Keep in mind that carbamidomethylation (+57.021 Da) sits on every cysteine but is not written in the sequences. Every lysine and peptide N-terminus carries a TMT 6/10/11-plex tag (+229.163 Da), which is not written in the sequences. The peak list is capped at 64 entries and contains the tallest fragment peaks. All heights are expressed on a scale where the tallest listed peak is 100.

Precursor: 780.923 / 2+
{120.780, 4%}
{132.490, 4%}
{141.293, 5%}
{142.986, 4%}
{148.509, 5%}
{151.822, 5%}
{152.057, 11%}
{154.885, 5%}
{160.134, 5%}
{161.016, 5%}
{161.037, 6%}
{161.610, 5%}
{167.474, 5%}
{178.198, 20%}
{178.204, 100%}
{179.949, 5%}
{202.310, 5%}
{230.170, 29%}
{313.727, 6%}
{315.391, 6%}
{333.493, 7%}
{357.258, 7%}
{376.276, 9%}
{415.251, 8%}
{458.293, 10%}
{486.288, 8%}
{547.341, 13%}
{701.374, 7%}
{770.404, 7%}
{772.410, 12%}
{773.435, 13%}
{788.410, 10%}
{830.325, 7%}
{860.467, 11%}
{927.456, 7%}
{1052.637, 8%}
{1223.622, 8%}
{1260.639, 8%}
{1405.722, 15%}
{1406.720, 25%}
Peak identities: y1+ +K 376.276 | y3+ +GN 547.341 | y5+ +PE 773.435 | y6+ +S 860.467 | y10+ 1260.639 | b2+ +AN 415.251 | b3+ +A 486.288 | b5+ +TN 701.374 | b6+ +S 788.410 | b6-H2O+ 770.404 | a3+ 458.293 | precursor-NH3++ 772.410 | whole tag 230.170
Peptide: ANATNSPEGNK
Reliability: 0.99
Modified residues: only the fixed ones
Theoretical neutral mass: 1559.8309 Da
Intensity explained: 33%
Backbone bonds with an ion: 7 of 10
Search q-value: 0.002
Protein match: Zinc finger protein 800 (Znf800, Q0VEE6)
Position in protein: 640-650
Organism: Mus musculus
Observed mass: 1559.831 Da
Residues whose order the peaks leave open: T4-N5, P7-E8, G9-N10

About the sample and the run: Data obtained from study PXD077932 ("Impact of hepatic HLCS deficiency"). The material is from Mus musculus. Experimental condition: run type: fraction series; material: liver; genotype: Hlcs floxed; time: 24 h fasted; tmt mix: eGFP-injected control and iCre-injected Hlcs liver knockout; fraction: 18. Peptides were generated by digestion with trypsin. Fragmentation by HCD; spectra measured on Orbitrap Fusion Lumos.